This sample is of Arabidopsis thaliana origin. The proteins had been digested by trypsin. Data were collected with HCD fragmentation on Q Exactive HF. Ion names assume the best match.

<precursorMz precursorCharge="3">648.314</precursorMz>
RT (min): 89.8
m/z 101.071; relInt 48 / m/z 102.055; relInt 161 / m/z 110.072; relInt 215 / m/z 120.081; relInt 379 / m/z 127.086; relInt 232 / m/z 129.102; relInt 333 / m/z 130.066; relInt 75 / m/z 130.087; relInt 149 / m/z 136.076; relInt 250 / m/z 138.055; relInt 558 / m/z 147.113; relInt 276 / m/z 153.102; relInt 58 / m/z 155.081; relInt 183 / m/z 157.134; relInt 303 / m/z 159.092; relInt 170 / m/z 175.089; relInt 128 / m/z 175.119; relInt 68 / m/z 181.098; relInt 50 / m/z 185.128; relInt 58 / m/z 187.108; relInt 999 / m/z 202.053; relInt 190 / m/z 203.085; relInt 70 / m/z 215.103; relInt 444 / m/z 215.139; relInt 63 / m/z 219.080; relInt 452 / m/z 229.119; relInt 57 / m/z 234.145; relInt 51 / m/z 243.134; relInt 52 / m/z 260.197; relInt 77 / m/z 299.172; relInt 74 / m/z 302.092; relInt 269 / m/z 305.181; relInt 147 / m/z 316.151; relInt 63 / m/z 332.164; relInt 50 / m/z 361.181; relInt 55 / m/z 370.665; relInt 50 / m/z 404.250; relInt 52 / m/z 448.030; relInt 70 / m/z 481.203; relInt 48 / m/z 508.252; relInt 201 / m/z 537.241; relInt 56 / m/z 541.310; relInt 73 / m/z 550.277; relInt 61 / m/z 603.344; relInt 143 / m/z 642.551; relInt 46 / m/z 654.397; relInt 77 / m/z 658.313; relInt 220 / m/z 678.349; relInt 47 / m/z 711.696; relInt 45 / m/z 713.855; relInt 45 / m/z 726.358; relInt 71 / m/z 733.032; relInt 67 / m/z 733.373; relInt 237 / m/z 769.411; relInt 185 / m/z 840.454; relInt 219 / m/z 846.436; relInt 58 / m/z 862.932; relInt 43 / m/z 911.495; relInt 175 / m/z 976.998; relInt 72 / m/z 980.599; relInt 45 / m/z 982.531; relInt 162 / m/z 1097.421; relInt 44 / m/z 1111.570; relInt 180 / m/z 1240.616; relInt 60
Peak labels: y1 (147.11); y2 (234.15); y3 (305.18); y4 (404.25); y5 (541.31); y6 (654.40); y7 (769.41); y8 (840.45); y9 (911.50); y10 (982.53); y11 (1111.57); y12 (1240.62); y13(2+) (713.86); y16(2+) (862.93); b2 (219.08); b3 (332.16); y1-H2O (129.10); y1-NH3 (130.09); b2-CH4SO (155.08); internal LGQ (299.17); Q immonium (101.07); E immonium (102.06); H immonium (110.07); W immonium (159.09)
Best candidate: AM(ox)LGQWEEAAADLHVASK
Match probability: 99%
Monoisotopic mass: 1941.9255 Da
Bonds covered: 15 of 17
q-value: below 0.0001
Observed mass: 1941.920 Da
Residues the ladder does not order: A1-M2, G4-Q5